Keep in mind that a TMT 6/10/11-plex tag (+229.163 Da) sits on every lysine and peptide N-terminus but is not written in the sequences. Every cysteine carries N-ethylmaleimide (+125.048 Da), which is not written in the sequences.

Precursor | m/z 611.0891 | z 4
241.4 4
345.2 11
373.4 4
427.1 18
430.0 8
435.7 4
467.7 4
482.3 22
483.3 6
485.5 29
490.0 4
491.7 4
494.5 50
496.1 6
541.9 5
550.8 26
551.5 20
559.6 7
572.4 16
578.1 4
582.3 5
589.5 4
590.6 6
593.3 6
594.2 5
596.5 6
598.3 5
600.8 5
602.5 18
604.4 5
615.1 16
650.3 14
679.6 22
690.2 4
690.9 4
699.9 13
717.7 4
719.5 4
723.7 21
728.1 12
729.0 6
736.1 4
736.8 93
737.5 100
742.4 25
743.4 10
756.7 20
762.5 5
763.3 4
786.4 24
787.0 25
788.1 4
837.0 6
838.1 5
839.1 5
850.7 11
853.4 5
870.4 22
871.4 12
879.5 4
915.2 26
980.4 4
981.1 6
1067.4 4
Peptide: KASLELQEDVQEMHAVR
Estimated probability: 99%
Mods: only the fixed ones
Chemical formula: C99[13C]8H179N27[15N]2O33S
Error: +5.0 ppm
Intensity explained: 52%
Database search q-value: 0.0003
Taxon: Mus musculus
Measured neutral mass: 2440.327 Da
Ions assigned: 345.2 y3; 482.3 y4; 483.3 y4 isotope; 494.5 b5++; 550.8 b6++; 615.1 b7++; 679.6 b8++; 699.9 b14+++; 723.7 b15+++; 728.1 y12++ or b9-H2O++; 736.8 b9++; 742.4 y6; 743.4 y6 isotope; 756.7 b16+++; 786.4 b10++; 850.7 b11++; 853.4 y7-NH3; 870.4 y7; 871.4 y7 isotope; 915.2 b12++

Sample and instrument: organism=Mus musculus. Digested with trypsin. Peptides were fragmented with CID and the spectra were recorded on LTQ Orbitrap Velos. MS2 resolution: low (0.5 m/z tolerance).